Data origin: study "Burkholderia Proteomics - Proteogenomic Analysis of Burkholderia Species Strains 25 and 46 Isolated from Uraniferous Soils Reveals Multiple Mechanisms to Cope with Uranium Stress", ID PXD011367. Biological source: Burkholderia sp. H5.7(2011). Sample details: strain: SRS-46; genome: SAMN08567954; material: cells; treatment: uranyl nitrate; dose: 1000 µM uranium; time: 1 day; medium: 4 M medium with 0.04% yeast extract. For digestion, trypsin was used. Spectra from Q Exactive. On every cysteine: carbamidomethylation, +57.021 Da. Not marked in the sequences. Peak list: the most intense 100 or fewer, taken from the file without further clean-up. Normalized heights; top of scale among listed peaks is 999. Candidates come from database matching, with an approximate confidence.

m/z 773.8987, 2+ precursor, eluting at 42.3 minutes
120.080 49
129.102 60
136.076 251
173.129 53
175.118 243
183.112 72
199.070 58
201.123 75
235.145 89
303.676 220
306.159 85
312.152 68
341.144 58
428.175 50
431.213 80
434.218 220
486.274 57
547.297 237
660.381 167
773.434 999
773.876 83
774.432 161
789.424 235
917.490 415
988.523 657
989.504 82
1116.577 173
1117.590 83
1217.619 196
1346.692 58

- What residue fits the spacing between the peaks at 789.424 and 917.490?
  For a gap of 128.066, the match is glutamine (Q), with residue mass 128.059.

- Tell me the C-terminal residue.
  Arginine, R.

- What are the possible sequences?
  LSETQAQEILQMR
Estimated probability: 0.99

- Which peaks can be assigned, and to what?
  m/z 173.129: a2
m/z 175.118: y1
m/z 183.112: b2-H2O
m/z 201.123: b2
m/z 306.159: y2
m/z 312.152: b3-H2O
m/z 431.213: b4
m/z 434.218: y3
m/z 486.274: int(ILQM)
m/z 547.297: y4
m/z 660.381: y5
m/z 789.424: y6
m/z 917.490: y7
m/z 988.523: y8
m/z 1116.577: y9
m/z 1117.590: y9 isotope
m/z 1217.619: y10

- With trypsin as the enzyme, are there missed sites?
  No.